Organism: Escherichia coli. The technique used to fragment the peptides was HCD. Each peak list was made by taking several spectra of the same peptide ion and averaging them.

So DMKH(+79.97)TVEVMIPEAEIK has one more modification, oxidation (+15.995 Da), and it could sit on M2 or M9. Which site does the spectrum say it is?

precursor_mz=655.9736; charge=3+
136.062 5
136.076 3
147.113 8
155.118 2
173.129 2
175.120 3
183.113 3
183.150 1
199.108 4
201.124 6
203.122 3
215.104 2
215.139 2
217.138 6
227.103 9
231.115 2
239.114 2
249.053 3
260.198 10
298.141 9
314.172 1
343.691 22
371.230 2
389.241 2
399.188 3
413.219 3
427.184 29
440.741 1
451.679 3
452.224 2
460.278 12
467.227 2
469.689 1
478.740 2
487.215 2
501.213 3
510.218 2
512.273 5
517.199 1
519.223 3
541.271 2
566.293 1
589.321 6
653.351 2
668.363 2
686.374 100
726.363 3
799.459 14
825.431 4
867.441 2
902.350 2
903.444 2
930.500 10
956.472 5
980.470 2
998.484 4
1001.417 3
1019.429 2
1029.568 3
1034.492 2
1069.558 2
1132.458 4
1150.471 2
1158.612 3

The modification sits at M2, so the peptide is DM(+15.99)KH(+79.97)TVEVMIPEAEIK. ion(s): y8 at 930.500, y9 at 1029.568 and y10 at 1158.612 | fits: M2 | does not fit: M9.

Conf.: 99%
Ion assignments: y1 (147.11) | internal TV-CO (173.13) | internal TV-H2O (183.11) | internal PE-CO (199.11) | internal TV (201.12) | internal VM-CO (203.12) | internal PE (227.10) | internal VM (231.12) | y2 (260.20) | internal PEA (298.14) | internal AEI (314.17) | y6²⁺ (343.69) | y3-H2O (371.23) | y3 (389.24) | internal PEAE (427.18) | y4 (460.28) | y5 (589.32) | y6-H2O (668.36) | y6 (686.37) | y7 (799.46) | y8 (930.50) | y9 (1029.57) | y10 (1158.61)